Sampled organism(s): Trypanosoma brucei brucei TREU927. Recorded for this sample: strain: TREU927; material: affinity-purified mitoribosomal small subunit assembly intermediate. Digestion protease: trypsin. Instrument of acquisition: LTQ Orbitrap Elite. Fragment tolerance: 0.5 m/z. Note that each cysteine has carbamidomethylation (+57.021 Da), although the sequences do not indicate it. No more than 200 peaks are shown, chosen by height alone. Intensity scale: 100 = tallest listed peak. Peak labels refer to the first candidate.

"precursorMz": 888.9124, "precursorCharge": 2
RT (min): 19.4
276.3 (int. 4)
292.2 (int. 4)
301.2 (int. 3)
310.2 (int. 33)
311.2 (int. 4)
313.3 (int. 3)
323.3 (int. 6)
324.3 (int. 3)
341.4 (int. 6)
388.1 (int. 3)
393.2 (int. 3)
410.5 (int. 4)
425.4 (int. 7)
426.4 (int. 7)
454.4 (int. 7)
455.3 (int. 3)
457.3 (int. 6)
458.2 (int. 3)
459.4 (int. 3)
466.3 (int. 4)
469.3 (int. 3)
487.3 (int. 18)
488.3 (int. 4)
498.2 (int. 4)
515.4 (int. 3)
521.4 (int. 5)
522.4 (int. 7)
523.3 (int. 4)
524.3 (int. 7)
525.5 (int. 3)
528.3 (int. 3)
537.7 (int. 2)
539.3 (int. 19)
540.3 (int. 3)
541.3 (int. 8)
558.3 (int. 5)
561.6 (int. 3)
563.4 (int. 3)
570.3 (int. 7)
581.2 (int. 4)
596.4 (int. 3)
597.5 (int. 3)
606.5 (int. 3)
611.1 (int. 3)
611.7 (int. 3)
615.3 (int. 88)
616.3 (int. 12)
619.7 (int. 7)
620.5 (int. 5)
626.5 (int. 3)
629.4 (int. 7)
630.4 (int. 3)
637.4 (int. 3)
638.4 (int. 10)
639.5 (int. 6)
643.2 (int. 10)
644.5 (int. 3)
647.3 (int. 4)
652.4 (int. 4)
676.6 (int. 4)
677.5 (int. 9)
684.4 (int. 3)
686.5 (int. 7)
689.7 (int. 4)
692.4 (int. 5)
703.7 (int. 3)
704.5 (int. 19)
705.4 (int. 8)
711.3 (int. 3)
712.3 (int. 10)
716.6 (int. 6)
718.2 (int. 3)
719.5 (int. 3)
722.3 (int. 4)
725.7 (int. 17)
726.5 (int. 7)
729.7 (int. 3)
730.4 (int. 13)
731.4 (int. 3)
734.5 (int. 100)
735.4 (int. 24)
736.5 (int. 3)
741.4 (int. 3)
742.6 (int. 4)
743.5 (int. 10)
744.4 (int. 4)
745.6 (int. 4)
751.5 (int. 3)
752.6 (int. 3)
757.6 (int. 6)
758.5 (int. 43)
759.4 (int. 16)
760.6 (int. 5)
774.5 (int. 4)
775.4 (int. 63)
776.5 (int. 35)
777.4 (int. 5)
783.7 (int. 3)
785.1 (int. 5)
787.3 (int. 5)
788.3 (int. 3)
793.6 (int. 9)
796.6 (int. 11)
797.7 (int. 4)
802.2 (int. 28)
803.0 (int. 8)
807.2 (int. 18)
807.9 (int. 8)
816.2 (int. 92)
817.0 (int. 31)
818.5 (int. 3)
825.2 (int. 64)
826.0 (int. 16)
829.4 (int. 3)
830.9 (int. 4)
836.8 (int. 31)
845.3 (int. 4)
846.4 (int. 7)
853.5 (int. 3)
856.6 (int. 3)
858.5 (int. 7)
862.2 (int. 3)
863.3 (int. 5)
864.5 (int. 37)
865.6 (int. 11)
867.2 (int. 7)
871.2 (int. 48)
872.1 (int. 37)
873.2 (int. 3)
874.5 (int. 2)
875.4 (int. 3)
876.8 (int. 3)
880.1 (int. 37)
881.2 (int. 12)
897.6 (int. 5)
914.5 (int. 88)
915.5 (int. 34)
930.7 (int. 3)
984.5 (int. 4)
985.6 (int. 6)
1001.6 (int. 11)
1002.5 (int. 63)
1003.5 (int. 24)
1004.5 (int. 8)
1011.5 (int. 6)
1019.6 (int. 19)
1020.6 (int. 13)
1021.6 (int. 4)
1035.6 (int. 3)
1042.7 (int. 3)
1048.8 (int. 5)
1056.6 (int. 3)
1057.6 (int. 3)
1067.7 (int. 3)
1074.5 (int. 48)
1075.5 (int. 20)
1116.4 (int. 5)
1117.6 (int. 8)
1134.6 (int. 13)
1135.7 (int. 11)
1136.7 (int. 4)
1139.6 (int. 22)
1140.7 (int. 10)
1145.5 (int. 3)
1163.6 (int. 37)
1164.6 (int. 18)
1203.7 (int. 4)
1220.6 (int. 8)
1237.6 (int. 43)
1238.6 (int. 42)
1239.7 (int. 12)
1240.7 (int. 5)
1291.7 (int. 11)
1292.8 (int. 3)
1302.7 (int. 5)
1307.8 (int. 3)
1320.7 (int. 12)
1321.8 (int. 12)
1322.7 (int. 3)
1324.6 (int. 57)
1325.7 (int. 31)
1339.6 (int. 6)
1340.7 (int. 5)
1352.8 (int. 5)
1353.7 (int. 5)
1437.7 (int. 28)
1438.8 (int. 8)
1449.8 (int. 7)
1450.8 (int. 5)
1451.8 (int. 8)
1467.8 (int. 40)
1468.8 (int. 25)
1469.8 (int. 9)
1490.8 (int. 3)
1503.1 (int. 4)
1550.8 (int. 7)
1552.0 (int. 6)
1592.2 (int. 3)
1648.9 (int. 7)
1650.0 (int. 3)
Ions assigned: 310.2 y2 +YK | 539.3 y4 +ND | 638.4 y5 +V | 775.4 y6 +H | 1019.6 y8 +ED | 1134.6 y9 +D | 1320.7 y10 +W | 1490.8 y12 +GL | 796.6 y13^2 +T | 1648.9 y14 +G | 825.2 y14^2 | 457.3 b5 | 758.5 b7 +WD | 1002.5 b9 +ED | 1139.6 b10 +H | 1467.8 b13 +VND | 734.5 b13^2 | 292.2 y2-18 | 626.5 b6-17 | 741.4 b7-17 | 984.5 b9-18 | 1220.6 b11-18 | 816.2 b14^2 or y14-18^2 | 880.1 precursor-18^2 | 540.3 y4 13C | 759.4 b7 13C | 776.5 y6 13C | 1003.5 b9 13C | 1020.6 y8 13C | 1135.7 y9 13C | 1140.7 b10 13C | 1321.8 y10 13C | 1468.8 b13 13C | 1650.0 y14 13C
Assignment: KGTGLWDEDHVNDYK, 99%
Modified residues: none | Molecular formula: C78H113N21O27 | Calculated monoisotopic mass: 1775.8115 Da | Explained intensity: 35% | Backbone bonds with an ion: 10 of 14 | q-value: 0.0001 | Source protein: Uncharacterized protein (Tb05.45E22.420, Q57Z37)